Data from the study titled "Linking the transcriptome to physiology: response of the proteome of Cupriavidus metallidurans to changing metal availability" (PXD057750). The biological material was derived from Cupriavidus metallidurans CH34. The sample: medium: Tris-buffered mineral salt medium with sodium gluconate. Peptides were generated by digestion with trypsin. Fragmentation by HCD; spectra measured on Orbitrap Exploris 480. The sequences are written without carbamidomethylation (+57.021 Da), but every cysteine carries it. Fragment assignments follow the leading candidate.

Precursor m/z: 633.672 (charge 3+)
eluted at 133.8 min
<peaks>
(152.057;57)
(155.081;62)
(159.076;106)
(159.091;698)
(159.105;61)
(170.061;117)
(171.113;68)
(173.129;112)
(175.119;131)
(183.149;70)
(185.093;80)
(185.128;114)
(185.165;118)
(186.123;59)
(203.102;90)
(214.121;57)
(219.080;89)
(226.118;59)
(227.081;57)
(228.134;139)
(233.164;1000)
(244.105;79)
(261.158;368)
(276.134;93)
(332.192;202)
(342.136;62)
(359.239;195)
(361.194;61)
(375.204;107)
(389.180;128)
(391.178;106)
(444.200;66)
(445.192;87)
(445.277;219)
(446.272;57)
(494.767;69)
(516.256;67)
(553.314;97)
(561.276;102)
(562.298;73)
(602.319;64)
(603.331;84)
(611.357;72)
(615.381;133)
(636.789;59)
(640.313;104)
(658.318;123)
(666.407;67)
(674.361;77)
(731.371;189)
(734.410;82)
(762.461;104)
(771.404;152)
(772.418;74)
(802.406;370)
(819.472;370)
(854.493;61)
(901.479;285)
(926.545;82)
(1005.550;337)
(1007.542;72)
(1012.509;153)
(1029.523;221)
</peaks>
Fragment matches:
175.119: y1 +R
359.239: y3 +AL
602.319: y5 +QD
731.371: y6 +E
802.406: y7 +A
901.479: y8 +V
1029.523: y9 +Q
219.080: b2 +M[+15.9949]A
389.180: b4 +GL
658.318: b7 +PAT
771.404: b8 +L
1012.509: y9-NH3
155.081: b2-CH4SO
640.313: b7-H2O
Leading candidate: M[+15.9949]AGLPATLVQVAEQDALR (99%)
Modifications: oxidation on M1
Elemental formula: C81H139N23O27S
Backbone bonds with an ion: 11 of 17
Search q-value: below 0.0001
Order not shown by the fragments: M1-A2, G3-L4, P5-T7, Q14-D15, A16-L17
Probable co-eluting peptide: FIWGFAVIANK (2+, m/z 633.36): b2 261.158, y3 332.192, y4 445.277, y6 615.381, y8 819.472, b9 1005.550